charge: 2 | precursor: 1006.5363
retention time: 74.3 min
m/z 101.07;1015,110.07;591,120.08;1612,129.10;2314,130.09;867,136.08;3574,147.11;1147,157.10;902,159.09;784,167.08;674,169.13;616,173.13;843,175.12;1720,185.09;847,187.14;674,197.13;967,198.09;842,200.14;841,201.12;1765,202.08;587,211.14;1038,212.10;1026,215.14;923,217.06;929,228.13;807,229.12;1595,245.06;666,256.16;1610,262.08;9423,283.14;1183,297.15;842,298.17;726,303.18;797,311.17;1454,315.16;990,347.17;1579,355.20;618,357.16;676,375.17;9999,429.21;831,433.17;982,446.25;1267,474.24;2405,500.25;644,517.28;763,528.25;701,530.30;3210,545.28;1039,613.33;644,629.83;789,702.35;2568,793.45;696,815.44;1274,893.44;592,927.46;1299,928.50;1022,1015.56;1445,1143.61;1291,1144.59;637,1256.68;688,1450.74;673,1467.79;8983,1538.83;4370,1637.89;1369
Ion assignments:
175.12 → y1
303.18 → y3
530.30 → y5
702.35 → y7
815.44 → y8
1015.56 → y10
1143.61 → y11
1467.79 → y14
1538.83 → y15
1637.89 → y16
262.08 → b2
375.17 → b3
474.24 → b4
545.28 → b5
198.09 → b2-CH4SO
245.06 → b2-NH3
311.17 → b3-CH4SO
357.16 → b3-H2O
528.25 → b5-NH3
347.17 → a3
517.28 → a5
129.10 → int(VG-CO)
157.10 → int(VG)
173.13 → int(SL-CO)
200.14 → int(NL-CO)
201.12 → int(SL)
212.10 → int(PN)
228.13 → int(NL)
283.14 → int(APN)
101.07 → Q immonium
Potential peptides:
- M(+15.99)NLVAPNLQSLIGDQVGAR, probability 99%
Elemental formula: C85H146N26O28S
Theoretical neutral mass: 2011.0521 Da
Error: +3.0 ppm
Protein: Nucleolar protein 56 (Nop56, Q8IGT5)
Protein positions: 290-308
Observed mass: 2011.058 Da

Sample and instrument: This sample is of Drosophila melanogaster origin. Protease for the digest: trypsin. Which instrument and fragmentation? Q Exactive and HCD.